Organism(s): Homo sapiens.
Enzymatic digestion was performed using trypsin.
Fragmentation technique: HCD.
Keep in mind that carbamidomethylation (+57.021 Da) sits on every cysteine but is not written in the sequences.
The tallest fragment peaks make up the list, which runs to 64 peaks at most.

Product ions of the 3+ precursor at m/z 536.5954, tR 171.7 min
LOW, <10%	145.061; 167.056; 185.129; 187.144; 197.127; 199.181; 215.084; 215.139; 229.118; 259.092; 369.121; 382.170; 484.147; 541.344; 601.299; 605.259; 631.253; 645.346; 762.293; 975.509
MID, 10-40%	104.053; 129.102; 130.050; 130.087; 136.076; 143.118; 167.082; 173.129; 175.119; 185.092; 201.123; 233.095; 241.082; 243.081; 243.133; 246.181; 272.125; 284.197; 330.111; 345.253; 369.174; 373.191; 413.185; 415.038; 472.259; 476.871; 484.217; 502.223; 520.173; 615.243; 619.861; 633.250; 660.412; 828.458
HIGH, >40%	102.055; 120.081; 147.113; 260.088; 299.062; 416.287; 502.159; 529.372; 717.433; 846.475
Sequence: EMSGDLEEGMLAVVK (firm)
Modified residues: none
Chemical formula: C67H114N16O25S2
Precursor mass error: +3.8 ppm
Cleavages seen: 10 of 14
Source protein: Annexin A11 (ANXA11, P50995)
Position in protein: 413-427
Organism: Homo sapiens
Observed mass: 1606.764 Da
Order not fixed by the main ion series: E1-D5
Ion assignments: 102.055 -> a1, 104.053 -> M immonium, 129.102 -> y1-H2O, 130.087 -> y1-NH3, 145.061 -> int. SG, 147.113 -> y1, 173.129 -> y3²⁺, 185.129 -> int. LA, 201.123 -> int. DL-CO, 215.139 -> int. LE-CO, 229.118 -> int. DL, 233.095 -> a2, 241.082 -> int. EE-H2O, 243.081 -> b2-H2O, 243.133 -> int. LE, 246.181 -> y2, 259.092 -> int. EE, 260.088 -> int. SGD, 284.197 -> int. LAV, 330.111 -> b3-H2O, 345.253 -> y3, 373.191 -> int. GMLA, 416.287 -> y4, 502.159 -> b5-H2O, 520.173 -> b5, 529.372 -> y5, 605.259 -> a6, 615.243 -> b6-H2O, 633.250 -> b6, 660.412 -> y6, 717.433 -> y7, 762.293 -> b7, 828.458 -> y8-H2O, 846.475 -> y8